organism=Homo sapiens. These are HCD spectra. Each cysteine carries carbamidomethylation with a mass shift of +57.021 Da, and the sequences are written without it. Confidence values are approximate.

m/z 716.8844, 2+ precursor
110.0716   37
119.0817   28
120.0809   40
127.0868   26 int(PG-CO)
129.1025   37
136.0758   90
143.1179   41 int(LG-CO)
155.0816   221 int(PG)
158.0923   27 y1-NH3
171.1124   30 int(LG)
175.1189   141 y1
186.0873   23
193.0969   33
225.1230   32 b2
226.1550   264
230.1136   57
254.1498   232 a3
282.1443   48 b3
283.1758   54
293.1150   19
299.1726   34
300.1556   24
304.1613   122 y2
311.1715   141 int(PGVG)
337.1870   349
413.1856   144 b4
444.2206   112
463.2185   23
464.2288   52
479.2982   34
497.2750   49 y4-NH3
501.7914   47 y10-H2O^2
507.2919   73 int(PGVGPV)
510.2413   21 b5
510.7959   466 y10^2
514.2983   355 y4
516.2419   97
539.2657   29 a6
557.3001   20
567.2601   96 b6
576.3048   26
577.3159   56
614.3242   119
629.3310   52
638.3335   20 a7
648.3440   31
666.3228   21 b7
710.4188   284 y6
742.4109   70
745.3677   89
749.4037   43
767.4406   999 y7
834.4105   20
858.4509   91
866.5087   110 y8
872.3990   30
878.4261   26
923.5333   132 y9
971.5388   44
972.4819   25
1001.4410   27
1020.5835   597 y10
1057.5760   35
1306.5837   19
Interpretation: [-17.0265]-QLGMPGVGPVPLER
P(correct): 99%
Formula: C64H105N17O18S; Theoretical neutral mass: 1431.7544 Da; Intensity explained: 67%; Backbone bonds with an ion: 10 of 13; Protein's organism: Homo sapiens; Precursor neutral mass: 1431.754 Da; Stretches of unproven order: Q1-L2, P9-V10, P11-L12